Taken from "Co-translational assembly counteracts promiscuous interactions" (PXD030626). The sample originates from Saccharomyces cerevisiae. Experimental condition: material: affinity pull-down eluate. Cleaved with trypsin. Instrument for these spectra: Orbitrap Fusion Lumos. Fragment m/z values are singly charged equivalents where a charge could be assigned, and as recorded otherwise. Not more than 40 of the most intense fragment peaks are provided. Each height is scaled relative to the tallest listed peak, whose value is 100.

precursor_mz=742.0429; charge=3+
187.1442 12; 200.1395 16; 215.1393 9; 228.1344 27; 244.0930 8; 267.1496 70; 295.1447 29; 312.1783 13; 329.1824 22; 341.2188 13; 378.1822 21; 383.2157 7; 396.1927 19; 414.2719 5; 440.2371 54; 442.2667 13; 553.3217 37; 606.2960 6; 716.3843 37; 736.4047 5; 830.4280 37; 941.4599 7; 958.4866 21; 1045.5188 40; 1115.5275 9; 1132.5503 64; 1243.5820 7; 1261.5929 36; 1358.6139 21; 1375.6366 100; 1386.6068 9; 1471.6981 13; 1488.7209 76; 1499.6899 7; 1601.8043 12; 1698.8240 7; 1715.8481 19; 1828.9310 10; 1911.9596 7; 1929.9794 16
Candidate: FFTLNIINESSQNYIGAHR (confidence 99%)
Explained intensity: 98%
Backbone bonds with an ion: 16 of 18
Source protein: ARF guanine-nucleotide exchange factor 2 (GEA2, P39993)
Protein positions: 125-143
Order not shown by the fragments: H18-R19
Fragment ions: y2 (312.1783) | y3 (383.2157) | y4 (440.2371) | y5 (553.3217) | y6 (716.3843) | y7 (830.4280) | y8 (958.4866) | y9 (1045.5188) | y10 (1132.5503) | y11 (1261.5929) | y12 (1375.6366) | y13 (1488.7209) | y14 (1601.8043) | y15 (1715.8481) | y16 (1828.9310) | y17 (1929.9794) | b2 (295.1447) | b3 (396.1927) | b6 (736.4047) | y8-NH3 (941.4599) | y10-NH3 (1115.5275) | y11-H2O (1243.5820) | y12-NH3 (1358.6139) | y13-NH3 (1471.6981) | y15-NH3 (1698.8240) | y17-H2O (1911.9596) | b3-H2O (378.1822) | b5-NH3 (606.2960) | a2 (267.1496) | int. TL-CO (187.1442) | int. LN-CO (200.1395) | int. TL (215.1393) | int. LN (228.1344) | int. NE (244.0930) | int. TLN (329.1824) | int. LNI (341.2188) | int. TLNI (442.2667)